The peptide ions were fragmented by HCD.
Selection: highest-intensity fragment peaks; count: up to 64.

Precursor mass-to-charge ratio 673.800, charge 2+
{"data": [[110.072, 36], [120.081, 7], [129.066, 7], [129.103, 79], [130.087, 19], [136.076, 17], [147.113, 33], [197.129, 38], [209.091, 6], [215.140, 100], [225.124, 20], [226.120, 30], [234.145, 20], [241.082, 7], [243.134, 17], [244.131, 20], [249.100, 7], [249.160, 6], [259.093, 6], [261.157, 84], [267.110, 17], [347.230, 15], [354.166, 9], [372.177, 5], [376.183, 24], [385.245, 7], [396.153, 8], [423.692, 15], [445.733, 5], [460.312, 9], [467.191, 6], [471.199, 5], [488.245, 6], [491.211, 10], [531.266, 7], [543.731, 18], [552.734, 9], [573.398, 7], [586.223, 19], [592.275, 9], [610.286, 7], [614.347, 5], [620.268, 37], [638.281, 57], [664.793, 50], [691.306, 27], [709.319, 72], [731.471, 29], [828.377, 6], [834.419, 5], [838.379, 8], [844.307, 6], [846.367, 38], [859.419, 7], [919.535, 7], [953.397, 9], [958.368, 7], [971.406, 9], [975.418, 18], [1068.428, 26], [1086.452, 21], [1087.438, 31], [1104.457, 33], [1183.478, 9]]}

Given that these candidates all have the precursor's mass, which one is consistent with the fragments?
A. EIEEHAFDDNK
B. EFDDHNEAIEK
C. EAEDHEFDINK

A, that is, EIEEHAFDDNK.

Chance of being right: 99%
Annotated peaks: 147.113 y1 +K; 261.157 y2 +N; 376.183 y3 +D; 491.211 y4 +D; 846.367 y7 +HAF; 423.692 y7^2+; 975.418 y8 +E; 1104.457 y9 +E; 552.734 y9^2+; 243.134 b2 +EI; 372.177 b3 +E; 638.281 b5 +EH; 709.319 b6 +A; 971.406 b8 +FD; 1086.452 b9 +D; 129.103 y1-H2O; 130.087 y1-NH3; 244.131 y2-NH3; 1087.438 y9-NH3; 225.124 b2-H2O; 354.166 b3-H2O; 620.268 b5-H2O; 691.306 b6-H2O; 838.379 b7-H2O; 953.397 b8-H2O; 1068.428 b9-H2O; 215.140 a2; 610.286 a5; 664.793 prec-H2O^2+; 241.082 int. EE-H2O; 249.100 int. EH-H2O; 259.093 int. EE; 267.110 int. EH; 396.153 int. EEH; 467.191 int. EEHA; 471.199 int. HAFD; 110.072 imm H; 120.081 imm F